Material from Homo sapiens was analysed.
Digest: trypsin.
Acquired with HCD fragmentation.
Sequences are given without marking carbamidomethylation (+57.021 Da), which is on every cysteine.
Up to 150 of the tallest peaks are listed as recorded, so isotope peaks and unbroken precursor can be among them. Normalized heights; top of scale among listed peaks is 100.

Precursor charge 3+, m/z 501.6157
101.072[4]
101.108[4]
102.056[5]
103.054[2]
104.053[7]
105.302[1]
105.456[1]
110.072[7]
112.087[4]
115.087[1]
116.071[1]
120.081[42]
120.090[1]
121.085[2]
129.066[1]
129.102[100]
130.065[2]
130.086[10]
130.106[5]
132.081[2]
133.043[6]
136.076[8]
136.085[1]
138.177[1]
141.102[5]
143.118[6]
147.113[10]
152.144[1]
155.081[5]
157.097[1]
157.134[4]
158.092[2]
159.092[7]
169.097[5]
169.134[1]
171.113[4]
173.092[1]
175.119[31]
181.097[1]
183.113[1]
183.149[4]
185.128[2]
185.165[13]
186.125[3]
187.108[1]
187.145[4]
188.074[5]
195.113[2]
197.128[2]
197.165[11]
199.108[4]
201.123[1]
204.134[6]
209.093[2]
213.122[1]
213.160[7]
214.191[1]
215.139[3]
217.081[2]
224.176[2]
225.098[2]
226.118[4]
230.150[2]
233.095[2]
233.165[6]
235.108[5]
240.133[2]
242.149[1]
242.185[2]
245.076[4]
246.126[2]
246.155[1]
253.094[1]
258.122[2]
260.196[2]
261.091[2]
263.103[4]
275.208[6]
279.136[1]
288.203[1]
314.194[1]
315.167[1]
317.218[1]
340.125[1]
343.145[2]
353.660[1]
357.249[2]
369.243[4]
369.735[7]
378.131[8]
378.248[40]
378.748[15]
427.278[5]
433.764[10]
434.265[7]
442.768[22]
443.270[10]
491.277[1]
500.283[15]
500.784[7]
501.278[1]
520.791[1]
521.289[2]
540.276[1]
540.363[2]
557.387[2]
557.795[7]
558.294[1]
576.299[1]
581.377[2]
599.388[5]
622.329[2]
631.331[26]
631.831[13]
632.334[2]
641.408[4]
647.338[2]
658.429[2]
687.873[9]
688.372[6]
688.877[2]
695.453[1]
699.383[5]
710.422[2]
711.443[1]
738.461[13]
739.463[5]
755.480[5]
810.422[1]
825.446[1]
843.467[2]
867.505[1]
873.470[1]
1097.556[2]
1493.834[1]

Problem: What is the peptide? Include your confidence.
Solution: KIFDDEPTIIRR
Conf.: near certain, 99%

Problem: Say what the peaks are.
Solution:
101.108: a1
102.056: imm E
112.087: imm R-NH3
120.081: imm F
121.085: imm F isotope
158.092: y1-NH3
171.113: internal PT-CO
175.119: y1
181.097: internal PT-H2O
186.125: b3-H2O²⁺
187.145: internal TI-CO
197.128: internal TI-H2O
199.108: internal PT
214.191: a2
215.139: internal TI
217.081: internal DE-CO
224.176: b2-H2O
235.108: internal FD-CO
242.185: b2
245.076: internal DE
263.103: internal FD
314.194: y2-NH3
369.243: y6-H2O²⁺
369.735: y6-NH3²⁺
378.131: internal FDD
378.248: y6²⁺
378.748: y6²⁺ isotope
427.278: y3-NH3
433.764: y7-H2O²⁺
434.265: y7-H2O²⁺ isotope
442.768: y7²⁺
443.270: y7²⁺ isotope
491.277: y8-H2O²⁺
540.363: y4-NH3
557.387: y4
557.795: y9²⁺
558.294: y9²⁺ isotope
581.377: internal PTIIR
622.329: y10-H2O²⁺
631.331: y10²⁺
631.831: y10²⁺ isotope
632.334: y10²⁺ 2nd isotope
641.408: y5-NH3
658.429: y5
687.873: y11²⁺
688.372: y11²⁺ isotope
688.877: y11²⁺ 2nd isotope
738.461: y6-NH3
739.463: y6-NH3 isotope
755.480: y6
867.505: y7-NH3
1097.556: y9-NH3

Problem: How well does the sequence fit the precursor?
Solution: Calc. m/z 501.6157, error 0.0 ppm.